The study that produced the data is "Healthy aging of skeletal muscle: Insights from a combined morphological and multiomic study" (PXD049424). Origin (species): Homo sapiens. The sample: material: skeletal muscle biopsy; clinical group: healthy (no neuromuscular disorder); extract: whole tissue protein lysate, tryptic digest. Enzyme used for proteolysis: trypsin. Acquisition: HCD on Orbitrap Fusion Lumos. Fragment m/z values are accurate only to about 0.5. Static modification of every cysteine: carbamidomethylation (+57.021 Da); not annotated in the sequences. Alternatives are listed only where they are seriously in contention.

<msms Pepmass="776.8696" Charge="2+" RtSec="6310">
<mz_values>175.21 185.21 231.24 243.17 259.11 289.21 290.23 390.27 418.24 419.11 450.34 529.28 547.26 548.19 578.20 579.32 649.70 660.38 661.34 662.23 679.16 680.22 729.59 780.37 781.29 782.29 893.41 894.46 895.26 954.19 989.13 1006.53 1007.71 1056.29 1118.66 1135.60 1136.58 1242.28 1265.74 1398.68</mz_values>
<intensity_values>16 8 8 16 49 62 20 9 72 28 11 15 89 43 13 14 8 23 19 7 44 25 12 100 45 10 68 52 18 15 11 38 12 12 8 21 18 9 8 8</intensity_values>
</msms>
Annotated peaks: y1 175.21, y3 450.34, y4 578.20, y5 679.16, y6 780.37, y7 893.41, y8 1006.53, y9 1135.60, b2 289.21, b3 418.24, b4 547.26, b5 660.38, y9-NH3 1118.66, b4-H2O 529.28, a3 390.27, b3 M+1 419.11, b4 M+1 548.19, y5 M+1 680.22, y6 M+1 781.29, y8 M+1 1007.71, y9 M+1 1136.58
Proposed sequence: [Formyl]-FLEELLTTQCDR
Match probability: 0.85
Modifications: formylation on the N-terminus; Elemental formula: C66H105N17O24S; Theoretical neutral mass: 1551.7239 Da; Error: +0.5 ppm; Intensity explained: 71%; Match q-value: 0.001; Protein match: Myosin regulatory light chain 11 (MYL11, Q96A32); Order not shown by the fragments: F1-L2, C10-D11